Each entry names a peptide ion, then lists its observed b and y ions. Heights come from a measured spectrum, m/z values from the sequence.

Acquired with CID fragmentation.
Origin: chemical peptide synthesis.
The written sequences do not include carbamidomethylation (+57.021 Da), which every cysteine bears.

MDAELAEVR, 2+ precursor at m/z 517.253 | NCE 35
175.12 / 6.50 y1
247.07 / 34.74 b2
274.19 / 24.77 y2
294.18 / 0.14 y5++
318.11 / 21.39 b3
394.22 / 4.03 y7++
403.23 / 38.13 y3
447.15 / 35.67 b4
451.73 / 1.34 y8++
474.27 / 100.00 y4
560.24 / 33.01 b5
587.35 / 84.28 y5
631.28 / 18.10 b6
716.39 / 33.28 y6
760.32 / 12.94 b7
787.43 / 78.61 y7
859.39 / 7.70 b8
902.46 / 28.86 y8

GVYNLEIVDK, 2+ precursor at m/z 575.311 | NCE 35
262.14 / 15.71 y2
302.17 / 0.43 y5++
320.16 / 5.85 b3
358.71 / 0.12 y6++
361.21 / 18.31 y3
415.73 / 0.08 y7++
434.20 / 4.45 b4
474.29 / 20.04 y4
497.27 / 100.00 y8++
547.29 / 23.11 b5
603.33 / 44.43 y5
676.33 / 6.60 b6
716.42 / 21.91 y6
789.41 / 10.47 b7
830.46 / 27.37 y7
888.48 / 13.54 b8
993.53 / 44.02 y8
1003.51 / 4.46 b9
1092.59 / 0.01 y9

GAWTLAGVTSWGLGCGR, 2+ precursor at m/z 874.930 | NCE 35
315.15 / 1.16 b3
392.17 / 13.71 y3
416.19 / 2.13 b4
446.71 / 2.03 y8++
449.19 / 37.92 y4
497.23 / 0.49 y9++
529.28 / 4.91 b5
546.77 / 0.66 y10++
562.28 / 23.62 y5
575.28 / 3.36 y11++
600.31 / 15.36 b6
610.80 / 2.00 y12++
619.30 / 82.81 y6
657.34 / 5.91 b7
667.34 / 2.27 y13++
717.86 / 5.73 y14++
756.40 / 39.18 b8
805.38 / 59.42 y7
810.90 / 16.22 y15++
846.42 / 17.44 y16++
857.45 / 37.23 b9
892.41 / 56.01 y8
944.48 / 11.84 b10
993.46 / 100.00 y9
1092.53 / 14.97 y10
1130.56 / 17.27 b11
1149.55 / 76.56 y11
1187.58 / 14.23 b12
1220.58 / 40.11 y12
1300.67 / 29.17 b13
1333.67 / 8.00 y13
1357.69 / 13.27 b14
1434.72 / 1.25 y14
1517.72 / 13.26 b15
1574.74 / 3.02 b16
1620.80 / 0.19 y15

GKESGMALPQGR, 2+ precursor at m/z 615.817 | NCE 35
175.12 / 0.29 y1
186.12 / 5.33 b2
232.14 / 1.94 y2
315.17 / 8.29 b3
321.19 / 0.20 y6++
331.15 / 0.29 b7++
360.20 / 2.11 y3
402.20 / 5.38 b4
415.22 / 0.40 y8++
436.22 / 0.44 b9++
457.25 / 100.00 y4
459.22 / 4.72 b5
500.25 / 0.45 b10++
523.26 / 0.86 y10++
528.76 / 0.69 b11++
570.34 / 29.44 y5
587.31 / 2.81 y11++
590.26 / 22.80 b6
641.37 / 35.60 y6
661.30 / 17.00 b7
772.41 / 14.05 y7
774.38 / 62.60 b8
829.43 / 25.42 y8
871.43 / 1.65 b9
916.47 / 42.31 y9
999.49 / 3.46 b10
1045.51 / 36.01 y10
1056.51 / 1.68 b11

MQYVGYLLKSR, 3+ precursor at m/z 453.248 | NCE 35
175.12 / 0.18 y1
195.63 / 0.17 y3++
252.17 / 0.43 y4++
260.11 / 9.06 b2
262.15 / 0.69 y2
308.71 / 0.38 y5++
390.24 / 1.57 y6++
390.25 / 1.57 y3
418.75 / 4.07 y7++
423.17 / 1.90 b3
468.29 / 5.98 y8++
503.33 / 1.68 y4
522.24 / 0.39 b4
549.82 / 100.00 y9++
579.26 / 0.14 b5
592.31 / 0.04 b10++
613.85 / 24.26 y10++
616.41 / 0.64 y5
742.32 / 0.32 b6
779.48 / 0.08 y6
836.50 / 1.15 y7
855.41 / 0.33 b7
935.57 / 0.11 y8
968.49 / 0.14 b8

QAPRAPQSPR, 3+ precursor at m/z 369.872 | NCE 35
136.59 / 0.74 y2++
175.12 / 3.19 y1
180.11 / 2.61 y3++
200.10 / 9.70 b2
227.13 / 1.43 b4++
244.13 / 0.68 y4++
262.65 / 0.40 b5++
272.17 / 10.43 y2
292.66 / 21.37 y5++
297.16 / 1.01 b3
311.18 / 13.68 b6++
328.18 / 4.00 y6++
359.20 / 39.36 y3
375.21 / 1.58 b7++
406.23 / 13.81 y7++
418.72 / 0.88 b8++
453.26 / 1.87 b4
454.76 / 100.00 y8++
467.25 / 3.21 b9++
487.26 / 10.31 y4
490.28 / 3.67 y9++
584.32 / 7.64 y5
621.35 / 3.09 b6
655.35 / 0.34 y6